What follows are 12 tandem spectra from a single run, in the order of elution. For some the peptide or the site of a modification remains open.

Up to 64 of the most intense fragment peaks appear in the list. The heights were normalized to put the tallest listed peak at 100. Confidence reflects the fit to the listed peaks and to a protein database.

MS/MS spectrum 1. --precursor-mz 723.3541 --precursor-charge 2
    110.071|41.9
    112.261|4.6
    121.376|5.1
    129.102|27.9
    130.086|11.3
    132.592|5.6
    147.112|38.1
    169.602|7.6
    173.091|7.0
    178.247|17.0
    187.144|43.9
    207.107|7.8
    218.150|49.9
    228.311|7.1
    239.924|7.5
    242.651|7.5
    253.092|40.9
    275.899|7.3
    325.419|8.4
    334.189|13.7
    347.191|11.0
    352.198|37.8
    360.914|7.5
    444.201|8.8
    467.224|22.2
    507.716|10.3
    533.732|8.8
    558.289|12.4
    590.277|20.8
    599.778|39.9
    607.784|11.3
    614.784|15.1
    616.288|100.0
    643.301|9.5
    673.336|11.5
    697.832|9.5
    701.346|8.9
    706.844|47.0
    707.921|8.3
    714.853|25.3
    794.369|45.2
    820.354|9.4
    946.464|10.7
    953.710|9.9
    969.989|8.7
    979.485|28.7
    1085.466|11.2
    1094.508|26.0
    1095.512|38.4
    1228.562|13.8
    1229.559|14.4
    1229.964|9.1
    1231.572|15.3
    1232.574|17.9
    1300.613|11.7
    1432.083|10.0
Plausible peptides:
  TLHDK[Carbamidomethyl]GFGGEEAK | 0.75
Fragment annotation:
147.112 → y1 +K
218.150 → y2 +A
347.191 → y3 +E
590.277 → y6 +GGE
794.369 → y8 +GF
979.485 → y9 +K[Carbamidomethyl]
1094.508 → y10 +D
1231.572 → y11 +H
616.288 → y11^2
352.198 → b3 +TLH
467.224 → b4 +D
1228.562 → b11
614.784 → b11^2
129.102 → y1-H2O
130.086 → y1-NH3
334.189 → b3-H2O
187.144 → a2
253.092 → int. HD
110.071 → imm. H
1229.559 → b11 iso1
1232.574 → y11 iso1

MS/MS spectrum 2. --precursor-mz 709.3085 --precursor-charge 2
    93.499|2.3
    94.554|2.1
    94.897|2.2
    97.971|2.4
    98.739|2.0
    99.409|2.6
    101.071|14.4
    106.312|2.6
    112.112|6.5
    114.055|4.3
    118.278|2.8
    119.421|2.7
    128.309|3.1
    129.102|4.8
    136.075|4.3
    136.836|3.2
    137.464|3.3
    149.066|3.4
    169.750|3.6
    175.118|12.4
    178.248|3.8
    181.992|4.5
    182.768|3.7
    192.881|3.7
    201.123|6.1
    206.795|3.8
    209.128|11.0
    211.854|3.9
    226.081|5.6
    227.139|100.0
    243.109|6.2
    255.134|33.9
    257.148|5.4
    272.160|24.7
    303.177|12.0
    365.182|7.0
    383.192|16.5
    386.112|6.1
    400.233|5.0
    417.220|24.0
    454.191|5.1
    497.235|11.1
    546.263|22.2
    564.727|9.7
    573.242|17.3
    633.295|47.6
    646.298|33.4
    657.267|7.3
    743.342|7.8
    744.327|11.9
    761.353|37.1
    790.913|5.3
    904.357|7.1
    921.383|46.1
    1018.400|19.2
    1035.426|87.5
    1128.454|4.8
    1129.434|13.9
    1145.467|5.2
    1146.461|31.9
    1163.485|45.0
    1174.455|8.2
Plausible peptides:
  [Delta:H(2)C(2)]-DLQNC[Carbamidomethyl]QSENQR | 0.85
Precursor error: -1.9 ppm
Fragment annotation:
175.118 → y1 +R
303.177 → y2 +Q
417.220 → y3 +N
546.263 → y4 +E
633.295 → y5 +S
761.353 → y6 +Q
921.383 → y7 +C[Carbamidomethyl]
1035.426 → y8 +N
1163.485 → y9 +Q
255.134 → b2 +[Delta:H(2)C(2)]-DL
383.192 → b3 +Q
497.235 → b4 +N
657.267 → b5 +C[Carbamidomethyl]
743.342 → y6-H2O
744.327 → y6-NH3
904.357 → y7-NH3
1018.400 → y8-NH3
1145.467 → y9-H2O
1146.461 → y9-NH3
573.242 → y9-H2O^2
365.182 → b3-H2O
114.055 → a1
227.139 → a2
243.109 → int. QN
101.071 → imm. Q

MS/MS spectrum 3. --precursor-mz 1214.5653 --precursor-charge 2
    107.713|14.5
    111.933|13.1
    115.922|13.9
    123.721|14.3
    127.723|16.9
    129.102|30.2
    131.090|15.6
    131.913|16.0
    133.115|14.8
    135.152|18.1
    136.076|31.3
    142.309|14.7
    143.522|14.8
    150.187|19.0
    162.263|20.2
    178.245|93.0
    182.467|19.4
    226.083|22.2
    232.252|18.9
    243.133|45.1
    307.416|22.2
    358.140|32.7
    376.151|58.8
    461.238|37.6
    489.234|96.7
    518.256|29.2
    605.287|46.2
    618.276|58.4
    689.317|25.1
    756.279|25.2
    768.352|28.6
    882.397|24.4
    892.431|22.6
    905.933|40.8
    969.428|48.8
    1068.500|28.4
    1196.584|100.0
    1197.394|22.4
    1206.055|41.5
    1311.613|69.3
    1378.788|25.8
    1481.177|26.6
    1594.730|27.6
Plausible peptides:
  [Glu->pyro-Glu]-ETYLEAENGKDKVSNYSGNAEK | 0.75
Fragment annotation:
461.238 → y4
518.256 → y5 +G
605.287 → y6 +S
768.352 → y7 +Y
882.397 → y8 +N
969.428 → y9 +S
1068.500 → y10 +V
1196.584 → y11 +K
1311.613 → y12 +D
905.933 → y17^2
376.151 → b3 +[Glu->pyro-Glu]-ETY
489.234 → b4 +L
618.276 → b5 +E
689.317 → b6 +A
129.102 → y1-H2O
358.140 → b3-H2O
1206.055 → precursor-NH3^2
243.133 → int. LE
136.076 → imm. Y

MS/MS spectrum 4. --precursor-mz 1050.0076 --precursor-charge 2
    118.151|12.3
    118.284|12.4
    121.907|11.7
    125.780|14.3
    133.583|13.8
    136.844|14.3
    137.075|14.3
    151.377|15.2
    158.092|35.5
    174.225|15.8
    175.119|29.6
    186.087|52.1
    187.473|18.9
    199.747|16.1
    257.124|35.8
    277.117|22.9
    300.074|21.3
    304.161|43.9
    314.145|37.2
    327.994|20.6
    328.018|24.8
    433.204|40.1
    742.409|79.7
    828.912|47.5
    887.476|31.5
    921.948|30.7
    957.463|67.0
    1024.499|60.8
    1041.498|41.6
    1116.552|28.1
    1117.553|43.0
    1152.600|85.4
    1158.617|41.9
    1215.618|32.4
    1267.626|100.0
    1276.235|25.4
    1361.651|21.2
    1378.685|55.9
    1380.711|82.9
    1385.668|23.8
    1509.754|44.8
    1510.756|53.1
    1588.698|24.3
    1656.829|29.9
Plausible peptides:
  NAAGEFELDKN[Ammonia-loss]GQPIVEER | 0.55
  NAAGEFELDKNGQ[Ammonia-loss]PIVEER | 0.15
Fragment annotation, taking the likeliest candidate:
175.119 → y1 +R
304.161 → y2 +E
433.204 → y3 +E
742.409 → y6 +PIV
1024.499 → y9 +N[Ammonia-loss]GQ
1152.600 → y10 +K
1267.626 → y11 +D
1380.711 → y12 +L
1509.754 → y13 +E
1656.829 → y14 +F
828.912 → y14^2
921.948 → y16^2 +GE
957.463 → y17^2 +A
186.087 → b2 +NA
257.124 → b3 +A
314.145 → b4 +G
158.092 → a2
1041.498 → precursor-NH3^2
277.117 → int. EF
1510.756 → y13 iso1

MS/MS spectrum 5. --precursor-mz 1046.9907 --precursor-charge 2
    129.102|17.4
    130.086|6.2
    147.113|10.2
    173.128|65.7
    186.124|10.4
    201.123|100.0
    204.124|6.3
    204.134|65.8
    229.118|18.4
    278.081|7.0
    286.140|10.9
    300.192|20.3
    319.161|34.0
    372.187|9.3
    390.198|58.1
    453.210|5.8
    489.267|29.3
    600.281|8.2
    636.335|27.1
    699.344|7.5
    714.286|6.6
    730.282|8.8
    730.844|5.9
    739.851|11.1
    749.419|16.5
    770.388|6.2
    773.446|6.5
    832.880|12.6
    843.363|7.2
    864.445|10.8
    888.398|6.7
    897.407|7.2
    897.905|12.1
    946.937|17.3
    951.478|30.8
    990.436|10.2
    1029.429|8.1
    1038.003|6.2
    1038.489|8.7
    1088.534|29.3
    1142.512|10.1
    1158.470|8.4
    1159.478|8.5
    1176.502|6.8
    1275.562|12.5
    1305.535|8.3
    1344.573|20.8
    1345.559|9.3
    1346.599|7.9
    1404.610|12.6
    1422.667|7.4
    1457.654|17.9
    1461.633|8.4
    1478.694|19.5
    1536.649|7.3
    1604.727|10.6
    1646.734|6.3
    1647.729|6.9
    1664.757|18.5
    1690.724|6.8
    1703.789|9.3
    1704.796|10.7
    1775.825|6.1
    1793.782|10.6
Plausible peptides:
  TVVEGEGGM[Dioxidation]IHSDIFVADGK | 0.85
Precursor error: -5.5 ppm
Fragment annotation:
147.113 → y1 +K
204.134 → y2 +G
319.161 → y3 +D
390.198 → y4 +A
489.267 → y5 +V
636.335 → y6 +F
749.419 → y7 +I
864.445 → y8 +D
951.478 → y9 +S
1088.534 → y10 +H
1478.694 → y14
739.851 → y14^2
1664.757 → y16 +GE
832.880 → y16^2
897.407 → y17^2 +E
946.937 → y18^2 +V
201.123 → b2 +TV
300.192 → b3 +V
1142.512 → b11
1344.573 → b13 +SD
1457.654 → b14 +I
1604.727 → b15 +F
1703.789 → b16 +V
129.102 → y1-H2O
130.086 → y1-NH3
186.124 → y2-H2O
372.187 → y4-H2O
730.844 → y14-H2O^2
1646.734 → y16-H2O
1647.729 → y16-NH3
888.398 → y17-H2O^2
173.128 → a2
1038.489 → precursor-NH3^2
229.118 → int. VE
278.081 → int. GGM[Dioxidation]
286.140 → int. VEG
453.210 → int. IHSD
897.905 → y17^2 iso1
1704.796 → b16 iso1

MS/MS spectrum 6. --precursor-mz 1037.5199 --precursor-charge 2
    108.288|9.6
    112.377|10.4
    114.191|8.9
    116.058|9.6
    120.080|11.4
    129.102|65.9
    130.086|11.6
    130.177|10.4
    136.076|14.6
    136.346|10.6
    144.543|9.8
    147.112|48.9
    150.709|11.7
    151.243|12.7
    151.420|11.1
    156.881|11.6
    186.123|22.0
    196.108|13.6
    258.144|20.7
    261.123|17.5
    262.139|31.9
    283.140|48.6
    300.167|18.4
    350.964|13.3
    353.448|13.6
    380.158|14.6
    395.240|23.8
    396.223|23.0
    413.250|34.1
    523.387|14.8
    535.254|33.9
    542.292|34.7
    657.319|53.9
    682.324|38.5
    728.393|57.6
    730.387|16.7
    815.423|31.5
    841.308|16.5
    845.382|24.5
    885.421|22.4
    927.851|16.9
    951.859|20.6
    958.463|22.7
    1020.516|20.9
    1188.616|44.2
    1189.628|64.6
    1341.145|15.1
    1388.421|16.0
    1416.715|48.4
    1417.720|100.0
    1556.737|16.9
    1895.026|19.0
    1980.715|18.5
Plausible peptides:
  NGKLEDPMPYLSPDQLQK isolated at M+1 | 0.90
Fragment annotation:
147.112 → y1 +K
728.393 → y6
815.423 → y7 +S
1188.616 → y10 +PYL
1416.715 → y12 +PM
300.167 → b3 +NGK
413.250 → b4 +L
542.292 → b5 +E
657.319 → b6 +D
129.102 → y1-H2O
130.086 → y1-NH3
258.144 → y2-NH3
283.140 → b3-NH3
395.240 → b4-H2O
396.223 → b4-NH3
186.123 → int. GK
261.123 → int. PY
136.076 → imm. Y
1189.628 → y10 iso1
1417.720 → y12 iso1

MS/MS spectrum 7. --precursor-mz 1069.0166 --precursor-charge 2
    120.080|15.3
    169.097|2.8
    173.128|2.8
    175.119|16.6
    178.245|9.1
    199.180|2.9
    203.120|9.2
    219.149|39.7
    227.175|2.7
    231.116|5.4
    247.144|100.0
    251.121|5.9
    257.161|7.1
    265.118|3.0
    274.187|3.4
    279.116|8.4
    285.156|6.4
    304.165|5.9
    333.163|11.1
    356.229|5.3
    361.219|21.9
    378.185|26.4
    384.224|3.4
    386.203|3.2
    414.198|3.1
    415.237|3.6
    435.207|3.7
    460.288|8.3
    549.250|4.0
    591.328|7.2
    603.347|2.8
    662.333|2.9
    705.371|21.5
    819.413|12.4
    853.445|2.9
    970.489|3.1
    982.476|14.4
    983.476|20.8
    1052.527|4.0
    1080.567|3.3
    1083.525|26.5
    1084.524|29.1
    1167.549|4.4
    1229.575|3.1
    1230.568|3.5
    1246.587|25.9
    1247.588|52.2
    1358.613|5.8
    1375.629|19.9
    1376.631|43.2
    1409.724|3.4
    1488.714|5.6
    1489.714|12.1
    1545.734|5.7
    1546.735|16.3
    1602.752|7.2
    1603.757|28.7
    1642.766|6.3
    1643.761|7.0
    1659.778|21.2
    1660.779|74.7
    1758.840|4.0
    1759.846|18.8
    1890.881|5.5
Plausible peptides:
  VFMVGGGLEYTYNNMVSVR isolated at M+1 | 0.99
Fragment annotation:
175.119 → y1 +R
274.187 → y2 +V
361.219 → y3 +S
460.288 → y4 +V
591.328 → y5 +M
705.371 → y6 +N
819.413 → y7 +N
982.476 → y8 +Y
1083.525 → y9 +T
1246.587 → y10 +Y
1375.629 → y11 +E
1488.714 → y12 +L
1602.752 → y14 +GG
1659.778 → y15 +G
1758.840 → y16 +V
247.144 → b2 +VF
378.185 → b3 +M
257.161 → y2-NH3
1358.613 → y11-NH3
1642.766 → y15-NH3
219.149 → a2
203.120 → int. MV-CO
231.116 → int. MV
251.121 → int. FM-CO
265.118 → int. YT
279.116 → int. FM
285.156 → int. GGGL
435.207 → int. FMVG
120.080 → imm. F
983.476 → y8 iso1
1084.524 → y9 iso1
1247.588 → y10 iso1
1376.631 → y11 iso1
1489.714 → y12 iso1
1603.757 → y14 iso1
1643.761 → y15-NH3 iso1
1660.779 → y15 iso1
1759.846 → y16 iso1

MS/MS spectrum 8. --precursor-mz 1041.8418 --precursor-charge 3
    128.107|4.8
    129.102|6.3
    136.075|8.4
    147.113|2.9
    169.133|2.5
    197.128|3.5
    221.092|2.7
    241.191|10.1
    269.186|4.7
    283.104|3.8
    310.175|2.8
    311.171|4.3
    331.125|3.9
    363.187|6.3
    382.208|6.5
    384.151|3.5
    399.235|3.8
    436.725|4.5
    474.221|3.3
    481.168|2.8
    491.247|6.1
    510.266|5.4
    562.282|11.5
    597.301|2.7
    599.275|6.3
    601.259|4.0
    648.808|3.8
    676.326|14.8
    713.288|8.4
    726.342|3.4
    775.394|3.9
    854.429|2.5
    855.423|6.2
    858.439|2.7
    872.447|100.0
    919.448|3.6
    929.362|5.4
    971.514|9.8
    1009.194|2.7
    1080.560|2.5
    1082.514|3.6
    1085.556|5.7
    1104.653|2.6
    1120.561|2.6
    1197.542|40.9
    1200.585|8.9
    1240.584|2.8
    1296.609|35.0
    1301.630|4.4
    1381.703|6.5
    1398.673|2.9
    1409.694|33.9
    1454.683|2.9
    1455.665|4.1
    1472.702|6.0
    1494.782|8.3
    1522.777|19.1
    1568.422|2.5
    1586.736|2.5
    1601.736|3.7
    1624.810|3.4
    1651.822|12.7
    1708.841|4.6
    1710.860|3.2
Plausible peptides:
  [Acetyl]-IITDYRDYDVLIEGNTDNVPVNAQSEK | 0.80
Fragment annotation:
147.113 → y1 +K
363.187 → y3 +SE
491.247 → y4 +Q
562.282 → y5 +A
676.326 → y6 +N
775.394 → y7 +V
872.447 → y8 +P
436.725 → y8^2
971.514 → y9 +V
1085.556 → y10 +N
1200.585 → y11 +D
1301.630 → y12 +T
1472.702 → y14 +GN
1601.736 → y15 +E
269.186 → b2 +[Acetyl]-II
919.448 → b7
1082.514 → b8 +Y
1197.542 → b9 +D
599.275 → b9^2
1296.609 → b10 +V
648.808 → b10^2
1409.694 → b11 +L
1522.777 → b12 +I
1651.822 → b13 +E
1708.841 → b14 +G
129.102 → y1-H2O
474.221 → y4-NH3
854.429 → y8-H2O
855.423 → y8-NH3
1454.683 → y14-H2O
1455.665 → y14-NH3
128.107 → a1
241.191 → a2
1381.703 → a11
1494.782 → a12
169.133 → int. VP-CO
197.128 → int. VP
311.171 → int. NVP
331.125 → int. NTD
382.208 → int. PVNA
510.266 → int. PVNAQ
597.301 → int. PVNAQS
136.075 → imm. Y

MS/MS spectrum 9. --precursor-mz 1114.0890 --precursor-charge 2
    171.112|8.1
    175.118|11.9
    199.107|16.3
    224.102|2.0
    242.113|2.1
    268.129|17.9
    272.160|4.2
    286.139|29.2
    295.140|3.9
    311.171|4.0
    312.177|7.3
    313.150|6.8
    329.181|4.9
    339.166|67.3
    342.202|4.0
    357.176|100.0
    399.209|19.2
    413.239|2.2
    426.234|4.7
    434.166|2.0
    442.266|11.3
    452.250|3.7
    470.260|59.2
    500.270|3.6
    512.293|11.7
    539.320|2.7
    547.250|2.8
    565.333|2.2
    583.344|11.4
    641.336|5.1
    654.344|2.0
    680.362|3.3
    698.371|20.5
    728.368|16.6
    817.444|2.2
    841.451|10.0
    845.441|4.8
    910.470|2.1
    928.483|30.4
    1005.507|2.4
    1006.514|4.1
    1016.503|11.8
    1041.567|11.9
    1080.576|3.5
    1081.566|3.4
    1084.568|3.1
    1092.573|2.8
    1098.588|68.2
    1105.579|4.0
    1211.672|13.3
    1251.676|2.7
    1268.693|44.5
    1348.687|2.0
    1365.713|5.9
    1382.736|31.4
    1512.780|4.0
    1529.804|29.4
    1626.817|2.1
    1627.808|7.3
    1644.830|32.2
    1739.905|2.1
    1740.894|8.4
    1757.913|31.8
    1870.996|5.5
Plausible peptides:
  [Delta:H(2)C(2)]-TASAILDFNGIGLSLSEISHR | 0.90
Precursor error: -0.4 ppm
Fragment annotation:
175.118 → y1 +R
312.177 → y2 +H
399.209 → y3 +S
512.293 → y4 +I
641.336 → y5 +E
728.368 → y6 +S
841.451 → y7 +L
928.483 → y8 +S
1041.567 → y9 +L
1098.588 → y10 +G
1211.672 → y11 +I
1268.693 → y12 +G
1382.736 → y13 +N
1529.804 → y14 +F
1644.830 → y15 +D
1757.913 → y16 +L
1870.996 → y17 +I
199.107 → b2 +[Delta:H(2)C(2)]-TA
286.139 → b3 +S
357.176 → b4 +A
470.260 → b5 +I
583.344 → b6 +L
698.371 → b7 +D
845.441 → b8 +F
1016.503 → b10 +NG
910.470 → y8-H2O
1080.576 → y10-H2O
1081.566 → y10-NH3
1251.676 → y12-NH3
1365.713 → y13-NH3
1512.780 → y14-NH3
1626.817 → y15-H2O
1627.808 → y15-NH3
1739.905 → y16-H2O
1740.894 → y16-NH3
268.129 → b3-H2O
339.166 → b4-H2O
452.250 → b5-H2O
565.333 → b6-H2O
680.362 → b7-H2O
171.112 → a2
329.181 → a4
442.266 → a5
817.444 → a8
1105.579 → precursor-NH3^2
272.160 → int. SAI
342.202 → int. ILD
413.239 → int. AILD
434.166 → int. DFNG

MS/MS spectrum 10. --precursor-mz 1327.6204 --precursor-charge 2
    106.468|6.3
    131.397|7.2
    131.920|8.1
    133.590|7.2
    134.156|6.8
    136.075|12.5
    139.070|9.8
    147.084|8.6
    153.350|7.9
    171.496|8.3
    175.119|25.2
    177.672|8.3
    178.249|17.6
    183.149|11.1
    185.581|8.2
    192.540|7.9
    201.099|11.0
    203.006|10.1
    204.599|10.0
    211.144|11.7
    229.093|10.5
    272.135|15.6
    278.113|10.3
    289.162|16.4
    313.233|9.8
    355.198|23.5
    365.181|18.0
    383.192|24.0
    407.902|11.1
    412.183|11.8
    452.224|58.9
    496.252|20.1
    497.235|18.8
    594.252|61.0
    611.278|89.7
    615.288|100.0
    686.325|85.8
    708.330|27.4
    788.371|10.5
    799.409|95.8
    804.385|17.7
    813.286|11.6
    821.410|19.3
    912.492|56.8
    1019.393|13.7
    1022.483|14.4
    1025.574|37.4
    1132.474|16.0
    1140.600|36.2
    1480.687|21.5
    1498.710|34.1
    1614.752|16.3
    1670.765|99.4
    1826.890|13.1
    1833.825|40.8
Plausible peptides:
  [Glu->pyro-Glu]-EASINNPLYGDENDDIILAYYNR | 0.70
Fragment annotation:
175.119 → y1 +R
289.162 → y2 +N
452.224 → y3 +Y
615.288 → y4 +Y
686.325 → y5 +A
799.409 → y6 +L
912.492 → y7 +I
1025.574 → y8 +I
1140.600 → y9 +D
1498.710 → y12 +END
1670.765 → y14 +GD
1833.825 → y15 +Y
1022.483 → y17^2 +PL
383.192 → b4
497.235 → b5 +N
611.278 → b6 +N
708.330 → b7 +P
821.410 → b8 +L
272.135 → y2-NH3
365.181 → b4-H2O
594.252 → b6-NH3
804.385 → b8-NH3
355.198 → a4
183.149 → int. PL-CO
201.099 → int. NN-CO
211.144 → int. PL
229.093 → int. NN
278.113 → int. YN
136.075 → imm. Y

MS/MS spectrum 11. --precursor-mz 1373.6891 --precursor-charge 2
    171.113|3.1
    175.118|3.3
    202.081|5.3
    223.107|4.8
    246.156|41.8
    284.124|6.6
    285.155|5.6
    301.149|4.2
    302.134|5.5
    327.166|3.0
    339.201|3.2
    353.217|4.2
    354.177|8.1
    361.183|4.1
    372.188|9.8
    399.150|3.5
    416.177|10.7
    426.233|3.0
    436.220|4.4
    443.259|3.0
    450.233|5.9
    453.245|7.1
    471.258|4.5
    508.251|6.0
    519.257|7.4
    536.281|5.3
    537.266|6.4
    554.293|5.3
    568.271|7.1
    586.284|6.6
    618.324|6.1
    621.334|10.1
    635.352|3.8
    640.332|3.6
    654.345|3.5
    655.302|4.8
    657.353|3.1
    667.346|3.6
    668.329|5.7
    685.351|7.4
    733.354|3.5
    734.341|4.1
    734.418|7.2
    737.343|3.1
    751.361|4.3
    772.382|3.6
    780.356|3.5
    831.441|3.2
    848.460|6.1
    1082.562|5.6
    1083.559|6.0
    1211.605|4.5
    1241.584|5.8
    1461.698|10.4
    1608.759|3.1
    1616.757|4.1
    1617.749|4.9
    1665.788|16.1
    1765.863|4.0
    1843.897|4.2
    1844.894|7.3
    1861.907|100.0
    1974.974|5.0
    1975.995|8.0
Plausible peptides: unknown

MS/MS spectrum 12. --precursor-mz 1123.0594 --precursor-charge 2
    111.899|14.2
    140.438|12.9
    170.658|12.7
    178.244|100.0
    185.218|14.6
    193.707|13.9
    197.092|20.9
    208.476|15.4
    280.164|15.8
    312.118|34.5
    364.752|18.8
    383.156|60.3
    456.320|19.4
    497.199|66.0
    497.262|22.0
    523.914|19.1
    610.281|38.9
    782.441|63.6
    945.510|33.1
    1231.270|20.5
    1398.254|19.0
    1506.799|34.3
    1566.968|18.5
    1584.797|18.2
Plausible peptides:
  VN[Ammonia-loss]DANIEPVFFAYPDNPVLK | 0.40
Fragment annotation:
456.320 → y4
782.441 → y7 +PDN
945.510 → y8 +Y
1506.799 → y13
197.092 → b2 +VN[Ammonia-loss]
312.118 → b3 +D
383.156 → b4 +A
497.199 → b5 +N
610.281 → b6 +I

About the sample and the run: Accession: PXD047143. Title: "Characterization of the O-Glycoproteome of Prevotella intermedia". The sample was prepared from Prevotella intermedia ATCC 25611 = DSM 20706. The sample: strain: ATCC 25611. enzyme=trypsin. Mass spectrometer: Orbitrap Fusion Lumos.